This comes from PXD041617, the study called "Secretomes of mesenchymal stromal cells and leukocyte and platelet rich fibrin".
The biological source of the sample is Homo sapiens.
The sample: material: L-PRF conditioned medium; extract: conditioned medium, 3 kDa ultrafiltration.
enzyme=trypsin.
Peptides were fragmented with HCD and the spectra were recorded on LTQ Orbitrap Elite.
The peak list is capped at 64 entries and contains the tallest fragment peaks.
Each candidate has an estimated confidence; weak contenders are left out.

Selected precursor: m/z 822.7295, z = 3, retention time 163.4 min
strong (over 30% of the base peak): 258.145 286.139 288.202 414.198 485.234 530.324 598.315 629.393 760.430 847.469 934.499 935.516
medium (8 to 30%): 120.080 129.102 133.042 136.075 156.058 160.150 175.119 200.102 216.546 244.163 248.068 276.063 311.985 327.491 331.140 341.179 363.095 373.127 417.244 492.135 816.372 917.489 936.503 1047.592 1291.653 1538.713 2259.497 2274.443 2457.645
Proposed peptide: [Carbamidomethyl]-DLQAIC[Carbamidomethyl]GISC[Carbamidomethyl]DELSSMVLELR
How sure: likely
Peak identities:
133.042  immonium C(cam)
175.119  y1
200.102  internal QA
248.068  internal SC[Carbamidomethyl]
258.145  a2
276.063  internal C[Carbamidomethyl]D
286.139  b2
288.202  y2
331.140  internal IC[Carbamidomethyl]G
363.095  internal SC[Carbamidomethyl]D
414.198  b3
417.244  y3
485.234  b4
492.135  internal SC[Carbamidomethyl]DE
530.324  y4
598.315  b5
629.393  y5
760.430  y6
847.469  y7
934.499  y8
1047.592  y9
1291.653  y11
1538.713  y13